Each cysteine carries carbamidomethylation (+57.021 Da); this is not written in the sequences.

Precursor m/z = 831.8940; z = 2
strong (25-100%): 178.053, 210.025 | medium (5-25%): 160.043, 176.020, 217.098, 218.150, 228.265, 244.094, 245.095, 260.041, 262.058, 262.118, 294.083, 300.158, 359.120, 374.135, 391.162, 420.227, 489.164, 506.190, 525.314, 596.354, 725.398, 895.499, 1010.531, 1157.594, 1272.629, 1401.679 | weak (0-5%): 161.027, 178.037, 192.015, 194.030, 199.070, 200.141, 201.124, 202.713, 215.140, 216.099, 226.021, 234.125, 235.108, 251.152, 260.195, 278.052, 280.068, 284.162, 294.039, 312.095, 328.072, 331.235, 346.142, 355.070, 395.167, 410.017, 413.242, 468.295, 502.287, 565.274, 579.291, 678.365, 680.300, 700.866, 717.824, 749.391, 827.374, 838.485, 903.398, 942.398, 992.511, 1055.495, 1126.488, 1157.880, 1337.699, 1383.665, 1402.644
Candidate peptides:
- FNEDFDGLEAGHIAK: 0.99
Modifications: none | Matched intensity: 36% | Bonds covered: 12 of 14 | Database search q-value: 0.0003 | Order not fixed by the main ion series: F1-N2, A14-K15
Peak labels: 218.150 y(2); 331.235 y(3); 468.295 y(4); 525.314 y(5); 596.354 y(6); 725.398 y(7); 838.485 y(8); 895.499 y(9); 1010.531 y(10); 1157.594 y(11); 1272.629 y(12); 1401.679 y(13); 262.118 b(2); 391.162 b(3); 506.190 b(4); 200.141 y(2)-H2O; 201.124 y(2)-NH3; 992.511 y(10)-H2O; 1383.665 y(13)-H2O; 245.095 b(2)-NH3; 374.135 b(3)-NH3; 489.164 b(4)-NH3; 234.125 a(2); 300.158 internal GLE; 359.120 internal NED; 395.167 internal EAGH

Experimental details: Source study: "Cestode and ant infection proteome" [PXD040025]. The sample comes from Temnothorax nylanderi. The study asks how the cestode Anomotaenia brevis changes its ant intermediate host Temnothorax nylanderi, which lives longer and changes behaviour and colour when infected. Haemolymph proteomes of infected ants and uninfected ants were compared to find parasite-secreted proteins and shifts in host proteins. Digestion: trypsin. Mass spectrometer Q Exactive HF, fragmentation HCD.